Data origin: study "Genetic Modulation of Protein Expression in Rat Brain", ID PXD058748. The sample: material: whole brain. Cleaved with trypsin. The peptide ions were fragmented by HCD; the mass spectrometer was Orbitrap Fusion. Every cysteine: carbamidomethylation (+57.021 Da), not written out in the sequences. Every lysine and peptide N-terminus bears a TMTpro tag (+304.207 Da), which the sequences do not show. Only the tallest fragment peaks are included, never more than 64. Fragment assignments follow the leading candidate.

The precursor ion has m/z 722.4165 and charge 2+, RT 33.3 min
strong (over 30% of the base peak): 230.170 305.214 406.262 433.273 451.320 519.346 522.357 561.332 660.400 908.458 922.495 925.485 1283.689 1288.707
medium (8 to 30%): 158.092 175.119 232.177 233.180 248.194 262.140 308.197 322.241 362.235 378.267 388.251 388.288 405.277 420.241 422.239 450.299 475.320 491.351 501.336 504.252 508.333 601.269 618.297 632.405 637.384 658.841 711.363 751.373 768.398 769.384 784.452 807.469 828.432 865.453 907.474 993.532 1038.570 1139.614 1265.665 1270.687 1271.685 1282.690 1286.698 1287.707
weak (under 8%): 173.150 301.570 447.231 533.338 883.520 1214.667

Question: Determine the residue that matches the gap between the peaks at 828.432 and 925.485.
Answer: A residue mass of 97.053, that of proline (P), matches the observed gap of 97.053.

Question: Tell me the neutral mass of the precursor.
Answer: Subtract 1.00728 from the m/z and multiply the result by 2: 1442.818 Da.

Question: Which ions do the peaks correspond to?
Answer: 175.119 is y(1) +R; 447.231 is y(4) +GQS; 504.252 is y(5) +G; 618.297 is y(6) +N; 828.432 is y(8) +PL; 925.485 is y(9) +P; 1038.570 is y(10) +L; 406.262 is b(1) +T; 519.346 is b(2) +L; 158.092 is y(1)-NH3; 601.269 is y(6)-NH3; 907.474 is y(9)-H2O; 908.458 is y(9)-NH3; 501.336 is b(2)-H2O; 378.267 is a(1); 491.351 is a(2); 308.197 is internal-LPP; 422.239 is internal-PPLN; 305.214 is tag ion

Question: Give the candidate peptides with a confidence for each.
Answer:
* TLPPLNGGQSR (0.99)

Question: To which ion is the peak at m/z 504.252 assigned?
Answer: The ion y(5) gives the peak at m/z 504.252; it corresponds to the last 5 residues (GGQSR), charge 1+.

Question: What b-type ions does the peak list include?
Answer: b1 and b2.